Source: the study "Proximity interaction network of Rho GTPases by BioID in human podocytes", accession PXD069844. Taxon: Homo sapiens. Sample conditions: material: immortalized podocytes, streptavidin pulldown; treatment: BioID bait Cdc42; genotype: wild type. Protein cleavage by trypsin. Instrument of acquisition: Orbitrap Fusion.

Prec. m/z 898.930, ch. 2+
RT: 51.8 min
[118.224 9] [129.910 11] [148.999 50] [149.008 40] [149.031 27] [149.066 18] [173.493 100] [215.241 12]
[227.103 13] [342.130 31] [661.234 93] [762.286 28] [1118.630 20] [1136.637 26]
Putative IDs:
* VVVHKETEITPEDGED	low, 60%
Assignments: y6 at 661.234, y7 at 762.286, b10 at 1136.637, b10-H2O at 1118.630, int PED at 342.130